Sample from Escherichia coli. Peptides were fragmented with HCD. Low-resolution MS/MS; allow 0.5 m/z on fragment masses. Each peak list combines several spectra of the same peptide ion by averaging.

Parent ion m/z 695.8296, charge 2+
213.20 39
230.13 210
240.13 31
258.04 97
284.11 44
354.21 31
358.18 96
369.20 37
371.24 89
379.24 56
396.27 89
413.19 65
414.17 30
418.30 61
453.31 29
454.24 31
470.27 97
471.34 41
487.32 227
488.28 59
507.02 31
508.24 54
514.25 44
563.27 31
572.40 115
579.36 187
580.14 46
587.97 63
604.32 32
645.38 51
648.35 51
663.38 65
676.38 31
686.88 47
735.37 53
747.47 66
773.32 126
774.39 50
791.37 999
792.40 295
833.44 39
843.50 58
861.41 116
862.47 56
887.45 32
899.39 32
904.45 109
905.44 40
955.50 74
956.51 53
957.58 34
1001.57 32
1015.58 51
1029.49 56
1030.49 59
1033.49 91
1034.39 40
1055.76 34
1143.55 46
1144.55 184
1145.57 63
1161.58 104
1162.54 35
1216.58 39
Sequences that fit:
- TQQEIPN(deam)AETMK	0.99
Modifications: deamidation on N7; Elemental formula: C57H95N15O23S; Monoisotopic mass: 1389.6446 Da; Intensity explained: 68%; Bond coverage: 8 of 11; Protein's organism: Escherichia coli
Annotated peaks:
213.20: b2-NH3
230.13: b2
358.18: b3
379.24: y3
396.27: y7++
470.27: b4-NH3
471.34: b4-NH3 M+1
487.32: b4
488.28: b4 M+1
508.24: y4
572.40: a5 or y10-H2O++
579.36: y5
645.38: y11++
676.38: y6-H2O
686.88: prec-H2O++
773.32: y7-H2O
791.37: y7
792.40: y7 M+1
887.45: y8-NH3
904.45: y8
905.44: y8 M+1
1015.58: y9-H2O
1033.49: y9
1034.39: y9 M+1
1143.55: y10-H2O
1144.55: y10-NH3
1145.57: y10-NH3 M+1
1161.58: y10
1162.54: y10 M+1
1216.58: a11